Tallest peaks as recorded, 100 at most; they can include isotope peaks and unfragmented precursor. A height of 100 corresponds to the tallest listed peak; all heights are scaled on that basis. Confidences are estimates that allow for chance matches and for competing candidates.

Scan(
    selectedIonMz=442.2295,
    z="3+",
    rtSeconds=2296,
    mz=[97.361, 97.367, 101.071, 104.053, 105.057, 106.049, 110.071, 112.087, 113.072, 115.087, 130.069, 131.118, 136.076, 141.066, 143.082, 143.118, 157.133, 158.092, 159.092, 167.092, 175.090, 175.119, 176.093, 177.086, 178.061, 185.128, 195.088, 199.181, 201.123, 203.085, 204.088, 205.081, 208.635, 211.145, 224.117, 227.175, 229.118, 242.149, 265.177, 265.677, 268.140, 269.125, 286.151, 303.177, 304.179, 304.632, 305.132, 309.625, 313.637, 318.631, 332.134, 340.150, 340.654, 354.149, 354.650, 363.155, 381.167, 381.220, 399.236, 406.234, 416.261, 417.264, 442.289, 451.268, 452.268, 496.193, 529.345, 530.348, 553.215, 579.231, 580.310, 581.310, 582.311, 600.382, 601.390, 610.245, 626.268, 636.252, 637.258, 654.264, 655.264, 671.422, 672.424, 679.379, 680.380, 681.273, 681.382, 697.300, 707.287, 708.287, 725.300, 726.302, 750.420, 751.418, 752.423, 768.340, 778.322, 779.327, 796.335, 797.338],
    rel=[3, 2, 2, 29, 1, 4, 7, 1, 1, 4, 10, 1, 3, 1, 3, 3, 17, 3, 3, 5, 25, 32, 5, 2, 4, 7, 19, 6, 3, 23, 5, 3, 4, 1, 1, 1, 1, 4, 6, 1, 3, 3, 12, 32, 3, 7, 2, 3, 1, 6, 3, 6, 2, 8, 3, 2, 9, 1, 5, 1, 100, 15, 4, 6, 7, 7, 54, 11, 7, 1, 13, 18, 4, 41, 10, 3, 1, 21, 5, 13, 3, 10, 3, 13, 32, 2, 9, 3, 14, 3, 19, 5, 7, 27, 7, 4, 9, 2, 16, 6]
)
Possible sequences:
1) GHWDGTAAIIQR, probability 0.99
Formula: C58H89N19O17 | Calculated mass: 1323.6684 Da | Precursor mass error: -1.3 ppm | Matched intensity: 65% | Backbone bonds with an ion: 10 of 11 | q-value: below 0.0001 | Protein: NADH-quinone oxidoreductase chain 1 (nqo1, P29913) | Protein's organism: Paracoccus denitrificans | Order not fixed by the main ion series: G1-H2
Fragment ions: 101.071 [immonium Q]; 110.071 [immonium H]; 112.087 [immonium R-NH3]; 115.087 [int. AA-CO]; 143.082 [int. AA]; 157.133 [int. AI-CO]; 158.092 [y1-NH3]; 159.092 [immonium W]; 167.092 [a2]; 175.119 [y1]; 185.128 [int. AI]; 195.088 [b2]; 199.181 [int. II-CO]; 208.635 [y3 2+]; 227.175 [int. II]; 242.149 [int. IQ]; 265.177 [y4 2+]; 265.677 [y4 2+ isotope]; 286.151 [y2-NH3]; 303.177 [y2]; 304.179 [y2 isotope]; 318.631 [b6-H2O 2+]; 354.149 [b7-H2O 2+]; 354.650 [b7-H2O 2+ isotope]; 363.155 [b7 2+]; 381.167 [b3]; 399.236 [y3-NH3]; 416.261 [y3]; 417.264 [y3 isotope]; 496.193 [b4]; 529.345 [y4]; 530.348 [y4 isotope]; 553.215 [b5]; 600.382 [y5]; 601.390 [y5 isotope]; 626.268 [a6]; 636.252 [b6-H2O]; 637.258 [b6-H2O isotope]; 654.264 [b6]; 655.264 [b6 isotope]; 671.422 [y6]; 672.424 [y6 isotope]; 697.300 [a7]; 707.287 [b7-H2O]; 708.287 [b7-H2O isotope]; 725.300 [b7]; 726.302 [b7 isotope]; 768.340 [a8]; 778.322 [b8-H2O]; 779.327 [b8-H2O isotope]; 796.335 [b8]; 797.338 [b8 isotope]

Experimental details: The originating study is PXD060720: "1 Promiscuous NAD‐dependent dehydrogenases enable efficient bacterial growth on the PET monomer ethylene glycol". This one is from Paracoccus denitrificans SD1. The sample: material: cells. Peptides were generated by digestion with trypsin. Tandem mass spectra were obtained on Orbitrap Exploris 480 by means of HCD fragmentation.